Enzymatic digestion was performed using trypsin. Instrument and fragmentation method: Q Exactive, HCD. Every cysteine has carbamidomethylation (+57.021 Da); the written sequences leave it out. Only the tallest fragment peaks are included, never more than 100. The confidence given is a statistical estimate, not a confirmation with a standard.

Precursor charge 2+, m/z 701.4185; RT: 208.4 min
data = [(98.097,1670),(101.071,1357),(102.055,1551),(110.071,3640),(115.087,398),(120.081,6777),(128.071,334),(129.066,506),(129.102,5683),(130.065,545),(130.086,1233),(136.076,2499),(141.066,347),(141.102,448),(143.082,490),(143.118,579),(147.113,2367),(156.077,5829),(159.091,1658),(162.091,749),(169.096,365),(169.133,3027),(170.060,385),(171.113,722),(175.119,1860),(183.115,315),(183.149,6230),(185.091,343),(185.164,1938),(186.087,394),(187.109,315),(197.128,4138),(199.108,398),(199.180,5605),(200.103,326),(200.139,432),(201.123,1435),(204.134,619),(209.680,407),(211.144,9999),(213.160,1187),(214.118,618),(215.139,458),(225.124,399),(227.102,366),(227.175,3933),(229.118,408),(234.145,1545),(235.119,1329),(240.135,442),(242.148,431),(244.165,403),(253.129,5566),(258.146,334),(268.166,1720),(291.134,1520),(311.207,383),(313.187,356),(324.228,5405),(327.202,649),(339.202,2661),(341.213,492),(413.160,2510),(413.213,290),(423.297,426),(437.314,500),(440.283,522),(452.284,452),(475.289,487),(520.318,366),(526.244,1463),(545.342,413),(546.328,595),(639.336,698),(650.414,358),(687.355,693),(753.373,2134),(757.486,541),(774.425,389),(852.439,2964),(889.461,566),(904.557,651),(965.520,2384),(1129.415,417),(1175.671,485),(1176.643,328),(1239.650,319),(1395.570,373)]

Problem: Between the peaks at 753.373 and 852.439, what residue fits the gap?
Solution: That is a gap of 99.066, so it matches valine (V) (residue mass 99.068).

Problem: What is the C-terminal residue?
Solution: H = histidine.

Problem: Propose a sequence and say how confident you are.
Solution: LLPLIVNLICPH - 99%

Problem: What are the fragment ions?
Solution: y1 at 156.077 | a2 at 199.180 | y2 at 253.129 | b3 at 324.228 | b2 at 227.175 | imm. H at 110.071 | y7 at 852.439 | y3 at 413.160 | y8 at 965.520 | y6 at 753.373 | y4 at 526.244 | y2-H2O at 235.119 | int(IVN) at 327.202 | b4 at 437.314 | y10 at 1175.671 | int(PLIV) at 423.297

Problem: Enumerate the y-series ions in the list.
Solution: y1, y2, y3, y4, y6, y7, y8 and y10.

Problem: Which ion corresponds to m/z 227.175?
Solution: The peak at m/z 227.175 is assigned to b2, which represents the first 2 residues (LL), charge 1+.

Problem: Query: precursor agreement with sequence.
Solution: The m/z should be 701.4180 in theory, so the error is +0.8 ppm.

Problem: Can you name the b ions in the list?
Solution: b2, b3 and b4.